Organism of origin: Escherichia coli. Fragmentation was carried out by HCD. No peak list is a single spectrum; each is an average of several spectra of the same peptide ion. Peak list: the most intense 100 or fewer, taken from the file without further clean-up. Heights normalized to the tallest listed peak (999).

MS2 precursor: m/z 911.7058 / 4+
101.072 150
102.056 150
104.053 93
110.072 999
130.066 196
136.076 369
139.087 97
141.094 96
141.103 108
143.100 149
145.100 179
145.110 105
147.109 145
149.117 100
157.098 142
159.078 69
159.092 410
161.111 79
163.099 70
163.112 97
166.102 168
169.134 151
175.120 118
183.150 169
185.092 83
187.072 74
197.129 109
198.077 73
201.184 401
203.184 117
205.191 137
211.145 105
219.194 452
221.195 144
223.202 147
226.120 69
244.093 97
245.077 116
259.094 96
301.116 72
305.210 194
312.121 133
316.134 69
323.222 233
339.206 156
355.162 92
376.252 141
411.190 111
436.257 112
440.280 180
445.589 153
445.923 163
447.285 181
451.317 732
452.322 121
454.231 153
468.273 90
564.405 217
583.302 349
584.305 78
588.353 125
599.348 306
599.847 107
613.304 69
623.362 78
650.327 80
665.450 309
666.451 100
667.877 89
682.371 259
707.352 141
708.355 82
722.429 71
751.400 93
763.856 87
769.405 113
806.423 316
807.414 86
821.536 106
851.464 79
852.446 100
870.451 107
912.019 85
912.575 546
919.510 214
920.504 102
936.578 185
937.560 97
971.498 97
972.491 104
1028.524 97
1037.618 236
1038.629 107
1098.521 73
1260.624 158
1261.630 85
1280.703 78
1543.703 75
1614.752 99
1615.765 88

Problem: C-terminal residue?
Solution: K (lysine).

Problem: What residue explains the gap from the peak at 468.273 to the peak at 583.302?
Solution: The residue mass of aspartate (D) is 115.027, which matches the gap of 115.029.

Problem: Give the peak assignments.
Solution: y(1) (451.317) | y(2) (564.405) | y(3) (665.450) | y(5) (821.536) | y(6) (936.578) | y(7) (1037.618) | y(9) (1280.703) | b(1) (468.273) | b(2) (583.302) | b(3) (682.371) | b(4) (769.405) | b(5) (870.451) | b(6) (971.498) | b(7) (1028.524) | b(14) (1543.703) | b(4)-H2O (751.400) | b(5)-H2O (852.446) | a(1) (440.280) | int GGE (244.093) | int QDG (301.116) | int PLQ (339.206) | int PLQD (454.231) | immonium Q (101.072) | immonium E (102.056) | immonium Y (136.076) | immonium W (159.092) | tag ion (305.210) | y(1) 13C (452.322) | b(2) 13C (584.305) | y(3) 13C (666.451) | b(6) 13C (972.491) | y(7) 13C (1038.629)

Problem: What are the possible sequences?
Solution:
* (itraq8)-YDVSTTGTGGGGGEYPLQDGFGWTN(deam)GVTLK(itraq8) (prob. 99%)

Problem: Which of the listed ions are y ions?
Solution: y1, y2, y3, y5, y6, y7 and y9.

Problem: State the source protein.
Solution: Periplasmic trehalase (treA, P13482), residues 498 to 527.